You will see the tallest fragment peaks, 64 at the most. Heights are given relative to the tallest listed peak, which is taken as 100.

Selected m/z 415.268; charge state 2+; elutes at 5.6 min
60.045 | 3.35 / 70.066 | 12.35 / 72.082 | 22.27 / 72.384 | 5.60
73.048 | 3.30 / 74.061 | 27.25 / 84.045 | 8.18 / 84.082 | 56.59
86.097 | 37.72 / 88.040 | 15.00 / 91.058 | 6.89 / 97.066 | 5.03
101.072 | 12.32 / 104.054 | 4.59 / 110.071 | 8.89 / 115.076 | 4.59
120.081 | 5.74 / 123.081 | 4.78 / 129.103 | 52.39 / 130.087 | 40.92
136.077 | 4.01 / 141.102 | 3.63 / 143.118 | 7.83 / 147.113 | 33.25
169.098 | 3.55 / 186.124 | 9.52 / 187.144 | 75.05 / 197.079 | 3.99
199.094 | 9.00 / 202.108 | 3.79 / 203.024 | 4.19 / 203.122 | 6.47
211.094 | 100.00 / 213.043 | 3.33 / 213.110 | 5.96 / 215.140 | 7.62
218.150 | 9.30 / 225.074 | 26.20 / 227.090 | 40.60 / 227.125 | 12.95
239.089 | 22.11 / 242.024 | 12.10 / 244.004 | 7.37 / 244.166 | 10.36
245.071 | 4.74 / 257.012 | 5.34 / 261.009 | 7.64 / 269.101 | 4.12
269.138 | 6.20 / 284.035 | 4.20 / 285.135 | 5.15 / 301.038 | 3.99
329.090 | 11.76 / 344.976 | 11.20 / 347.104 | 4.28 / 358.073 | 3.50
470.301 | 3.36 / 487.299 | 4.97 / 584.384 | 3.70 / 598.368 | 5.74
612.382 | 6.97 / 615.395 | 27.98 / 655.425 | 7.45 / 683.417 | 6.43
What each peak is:
74.061 a1
84.082 Imm-K-NH3
86.097 Imm-L/I
129.103 y1-H2O
130.087 y1-NH3
147.113 y1
187.144 a2
215.140 b2
218.150 y2
244.166 a3
584.384 a6
598.368 y6-NH3
612.382 b6
615.395 y6
655.425 a7
683.417 b7
Sequence: TLGRLAAK (85%); something unlisted (15%)
Mods: none
Formula: C36H68N12O10
Matched intensity: 45%
Cleavages seen: 3 of 7
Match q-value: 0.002
Protein match: Large ribosomal subunit protein uL13 (rplM, A0A0K2GC42)
Species: Nitrospira moscoviensis
Precursor neutral mass: 828.521 Da

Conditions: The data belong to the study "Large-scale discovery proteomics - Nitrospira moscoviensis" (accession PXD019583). Material from Nitrospira moscoviensis was analysed. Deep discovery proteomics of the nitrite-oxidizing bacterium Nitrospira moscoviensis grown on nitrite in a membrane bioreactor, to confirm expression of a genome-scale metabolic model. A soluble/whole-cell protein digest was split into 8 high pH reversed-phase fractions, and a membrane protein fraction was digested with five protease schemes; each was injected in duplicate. Experimental condition: strain: M-1; genome: NZ_CP011801.1; material: cells; medium: NOB mineral salts medium with nitrite; setting: membrane bioreactor, steady state; extract: membrane protein fraction (DDM solubilised). For digestion, trypsin was used. The spectra were recorded on Q Exactive.